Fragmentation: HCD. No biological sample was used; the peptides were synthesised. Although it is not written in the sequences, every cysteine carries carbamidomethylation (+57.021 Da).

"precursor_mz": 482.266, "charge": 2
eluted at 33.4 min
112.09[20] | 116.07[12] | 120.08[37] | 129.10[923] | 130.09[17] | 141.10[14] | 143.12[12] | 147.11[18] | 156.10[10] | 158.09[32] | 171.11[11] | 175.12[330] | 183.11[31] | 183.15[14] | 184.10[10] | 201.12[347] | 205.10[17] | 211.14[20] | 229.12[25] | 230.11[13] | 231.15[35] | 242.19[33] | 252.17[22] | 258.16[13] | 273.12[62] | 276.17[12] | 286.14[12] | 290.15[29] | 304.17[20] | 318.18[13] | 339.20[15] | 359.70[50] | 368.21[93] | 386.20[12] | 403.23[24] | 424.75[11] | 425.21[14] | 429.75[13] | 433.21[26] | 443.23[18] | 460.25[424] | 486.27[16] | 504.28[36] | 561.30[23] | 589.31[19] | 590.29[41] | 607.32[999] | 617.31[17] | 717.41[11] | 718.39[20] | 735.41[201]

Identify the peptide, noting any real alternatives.
DLKFGIDR
Confidence: very strong, 99%
Alternative assignments: n/a

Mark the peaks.
| m/z | ion |
|---|---|
| 112.09 | imm. R-17 |
| 120.08 | imm. F |
| 143.12 | internal GI-28 |
| 158.09 | y1-17 |
| 171.11 | internal GI |
| 175.12 | y1 |
| 201.12 | a2 |
| 205.10 | internal FG |
| 229.12 | b2 |
| 242.19 | internal LK |
| 273.12 | y2-17 |
| 276.17 | internal KF |
| 286.14 | internal GID |
| 290.15 | y2 |
| 304.17 | y5^2 |
| 318.18 | internal FGI |
| 339.20 | b3-18 |
| 359.70 | y6-17^2 |
| 368.21 | y6^2 |
| 386.20 | y3-17 |
| 403.23 | y3 |
| 424.75 | y7^2 |
| 433.21 | internal FGID |
| 443.23 | y4-17 |
| 460.25 | y4 |
| 486.27 | b4-18 |
| 504.28 | b4 |
| 561.30 | b5 |
| 589.31 | y5-18 |
| 590.29 | y5-17 |
| 607.32 | y5 |
| 717.41 | y6-18 |
| 718.39 | y6-17 |
| 735.41 | y6 |

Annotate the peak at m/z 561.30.
The ion at m/z 561.30 is b5, corresponding to the first 5 residues (DLKFG), charge 1+.